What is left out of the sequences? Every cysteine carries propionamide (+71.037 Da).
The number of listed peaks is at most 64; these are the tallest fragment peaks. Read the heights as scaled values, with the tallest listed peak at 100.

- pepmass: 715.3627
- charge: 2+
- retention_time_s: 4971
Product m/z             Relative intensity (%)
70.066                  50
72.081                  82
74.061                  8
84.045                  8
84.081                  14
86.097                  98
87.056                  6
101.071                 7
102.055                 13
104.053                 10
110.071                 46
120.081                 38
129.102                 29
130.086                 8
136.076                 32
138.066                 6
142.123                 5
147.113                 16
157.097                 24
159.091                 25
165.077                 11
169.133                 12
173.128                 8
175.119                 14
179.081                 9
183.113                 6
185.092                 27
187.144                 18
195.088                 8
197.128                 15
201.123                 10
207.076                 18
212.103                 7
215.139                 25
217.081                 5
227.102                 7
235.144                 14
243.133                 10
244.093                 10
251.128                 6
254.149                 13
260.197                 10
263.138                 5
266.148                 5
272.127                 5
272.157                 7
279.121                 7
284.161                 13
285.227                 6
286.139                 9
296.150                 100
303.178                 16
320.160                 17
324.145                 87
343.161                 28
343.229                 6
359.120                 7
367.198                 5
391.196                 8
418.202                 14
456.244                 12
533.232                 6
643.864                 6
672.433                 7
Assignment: SPVTTLLECMHK
Confidence in the match: strong, 90%
Mods: only the fixed ones; Chemical formula: C61H104N16O19S2; Monoisotopic mass: 1428.7105 Da; Precursor error: +0.2 ppm; Bond coverage: 3 of 11; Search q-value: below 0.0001; Protein match: Double-stranded RNA-specific adenosine deaminase (ADAR, P55265); Location: 614-625; Neutral mass: 1428.711 Da; Residues the ladder does not order: S1-P2, T4-H11
Identified fragments: imm(L/I) at 86.10, imm(V) at 72.08, imm(P) at 70.07, imm(H) at 110.07, y1-H2O at 129.10, b2 at 185.09, a2 at 157.10, y1 at 147.11, imm(K-NH3) at 84.08, imm(E) at 102.06, b3 at 284.16, imm(M) at 104.05, y1-NH3 at 130.09, imm(T) at 74.06, imm(E-H2O) at 84.05, b3-H2O at 266.15, b4-H2O at 367.20

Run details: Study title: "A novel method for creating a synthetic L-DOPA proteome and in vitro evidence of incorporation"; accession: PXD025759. Sample species: Homo sapiens. Sample details: strain: SH-SY5Y; material: cell lysate tryptic digest (pooled, untreated cells); treatment: none (unconverted control digest); dose: none. The enzyme used for digestion was trypsin. Acquired on Q Exactive.